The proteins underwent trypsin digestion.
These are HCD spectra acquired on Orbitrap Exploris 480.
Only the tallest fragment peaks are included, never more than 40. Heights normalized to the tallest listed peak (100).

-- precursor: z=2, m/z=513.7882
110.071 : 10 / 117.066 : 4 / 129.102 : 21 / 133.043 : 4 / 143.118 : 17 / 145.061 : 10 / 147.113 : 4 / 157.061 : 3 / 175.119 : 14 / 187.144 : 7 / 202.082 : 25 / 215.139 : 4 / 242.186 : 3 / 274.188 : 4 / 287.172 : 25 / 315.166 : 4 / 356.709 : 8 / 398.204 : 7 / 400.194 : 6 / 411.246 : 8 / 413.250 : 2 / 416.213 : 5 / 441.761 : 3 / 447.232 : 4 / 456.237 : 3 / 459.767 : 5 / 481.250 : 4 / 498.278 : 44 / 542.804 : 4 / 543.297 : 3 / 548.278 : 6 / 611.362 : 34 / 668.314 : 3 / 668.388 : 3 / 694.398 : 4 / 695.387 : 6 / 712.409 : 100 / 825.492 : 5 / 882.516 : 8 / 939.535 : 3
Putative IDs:
1. SGGITISHVR [confident, 99%]
Formula: C43H75N15O14
Theoretical neutral mass: 1025.5618 Da
Share of listed intensity explained: 80%
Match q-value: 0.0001
Measured neutral mass: 1025.562 Da
Order not shown by the fragments: none
Matched peaks: 110.071 imm H | 117.066 a(2) | 145.061 b(2) | 175.119 y(1) | 187.144 int(IT-CO) | 202.082 b(3) | 215.139 int(IT) | 274.188 y(2) | 287.172 a(4) | 315.166 b(4) | 356.709 y(6)²⁺ | 398.204 b(5)-H2O | 411.246 y(3) | 413.250 y(7)²⁺ | 416.213 b(5) | 441.761 y(8)²⁺ | 481.250 y(4)-NH3 | 498.278 y(4) | 611.362 y(5) | 694.398 y(6)-H2O | 695.387 y(6)-NH3 | 712.409 y(6) | 825.492 y(7) | 882.516 y(8) | 939.535 y(9)